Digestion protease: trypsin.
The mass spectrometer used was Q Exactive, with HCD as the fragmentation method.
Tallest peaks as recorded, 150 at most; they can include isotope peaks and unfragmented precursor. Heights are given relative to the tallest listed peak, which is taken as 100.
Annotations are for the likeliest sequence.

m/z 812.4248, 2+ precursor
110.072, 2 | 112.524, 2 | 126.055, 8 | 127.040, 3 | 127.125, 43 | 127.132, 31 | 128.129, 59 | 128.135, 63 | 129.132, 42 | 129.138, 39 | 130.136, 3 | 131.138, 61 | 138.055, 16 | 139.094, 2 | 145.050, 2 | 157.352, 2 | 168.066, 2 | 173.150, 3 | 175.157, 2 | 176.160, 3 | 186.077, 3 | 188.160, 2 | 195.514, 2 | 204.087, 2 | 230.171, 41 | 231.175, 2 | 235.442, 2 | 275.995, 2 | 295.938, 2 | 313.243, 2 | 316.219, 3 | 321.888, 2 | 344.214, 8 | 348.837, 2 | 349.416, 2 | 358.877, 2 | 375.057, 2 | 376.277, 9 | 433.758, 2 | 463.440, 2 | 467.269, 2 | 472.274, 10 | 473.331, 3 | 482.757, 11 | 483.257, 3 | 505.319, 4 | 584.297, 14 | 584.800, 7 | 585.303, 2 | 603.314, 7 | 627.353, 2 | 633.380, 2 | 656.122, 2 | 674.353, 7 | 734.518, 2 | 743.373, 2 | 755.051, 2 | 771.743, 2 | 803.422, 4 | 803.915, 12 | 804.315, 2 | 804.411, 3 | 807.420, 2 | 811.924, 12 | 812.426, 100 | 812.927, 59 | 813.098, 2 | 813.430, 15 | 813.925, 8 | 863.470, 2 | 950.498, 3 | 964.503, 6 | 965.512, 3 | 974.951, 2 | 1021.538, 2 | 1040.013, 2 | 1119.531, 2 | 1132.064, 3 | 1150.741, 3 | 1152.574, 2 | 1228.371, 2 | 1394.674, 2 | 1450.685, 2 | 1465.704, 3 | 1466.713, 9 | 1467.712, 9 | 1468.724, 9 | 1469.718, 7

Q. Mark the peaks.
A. 127.125 [tag reporter] | 127.132 [tag reporter] | 128.129 [tag reporter] | 128.135 [tag reporter] | 129.132 [tag reporter] | 129.138 [tag reporter] | 130.136 [tag reporter] | 131.138 [tag reporter] | 230.171 [tag ion] | 231.175 [tag ion+i] | 316.219 [a1] | 344.214 [b1] | 376.277 [y1] | 472.274 [b2] | 505.319 [y2] | 603.314 [b3] | 633.380 [y3] | 674.353 [b4] | 743.373 [b5-18] | 803.422 [p-18^2] | 803.915 [p-17^2] | 804.411 [p-17^2+i] | 812.426 [p^2] | 812.927 [p^2+i] | 813.430 [p^2+2i] | 813.925 [p^2+3i] | 863.470 [y5] | 950.498 [y6] | 1021.538 [y7] | 1119.531 [b8] | 1152.574 [y8]

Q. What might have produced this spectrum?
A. {"(tmt)-NQMASTEQEK(tmt)": 0.99}